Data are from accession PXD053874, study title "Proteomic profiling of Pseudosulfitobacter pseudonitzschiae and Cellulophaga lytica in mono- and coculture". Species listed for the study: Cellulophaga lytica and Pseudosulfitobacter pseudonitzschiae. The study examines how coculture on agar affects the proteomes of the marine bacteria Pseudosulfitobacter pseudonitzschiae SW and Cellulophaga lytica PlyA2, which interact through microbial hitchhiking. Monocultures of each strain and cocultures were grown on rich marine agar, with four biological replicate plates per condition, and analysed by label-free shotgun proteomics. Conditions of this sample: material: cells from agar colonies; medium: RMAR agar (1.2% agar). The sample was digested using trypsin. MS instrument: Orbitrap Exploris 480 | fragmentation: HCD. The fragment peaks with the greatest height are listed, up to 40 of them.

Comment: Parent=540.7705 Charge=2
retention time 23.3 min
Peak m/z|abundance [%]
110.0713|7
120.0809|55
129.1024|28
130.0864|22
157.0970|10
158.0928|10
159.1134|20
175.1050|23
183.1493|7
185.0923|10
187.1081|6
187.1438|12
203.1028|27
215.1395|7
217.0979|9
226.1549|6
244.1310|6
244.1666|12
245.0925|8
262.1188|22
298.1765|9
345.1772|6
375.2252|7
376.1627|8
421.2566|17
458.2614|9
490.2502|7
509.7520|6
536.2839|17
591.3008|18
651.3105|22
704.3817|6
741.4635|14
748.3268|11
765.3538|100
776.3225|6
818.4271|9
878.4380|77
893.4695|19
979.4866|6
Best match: TTINDDFVR
Confidence: 99%
Chemical formula: C46H73N13O17
Calculated mass: 1079.5247 Da
Precursor error: +1.6 ppm
Matched intensity: 57%
Cleavages seen: 6 of 8
Taxon: Cellulophaga lytica
Precursor neutral mass: 1079.526 Da
Explained peaks: 765.3538: y6; 878.4380: y7; 120.0809: Imm-F; 203.1028: b2; 651.3105: y5; 536.2839: y4; 421.2566: y3; 187.1438: internal-TI-CO; 748.3268: y6-NH3; 158.0928: y1-NH3; 185.0923: b2-H2O; 298.1765: b3-H2O; 490.2502: y8²⁺; 215.1395: internal-TI; 979.4866: y8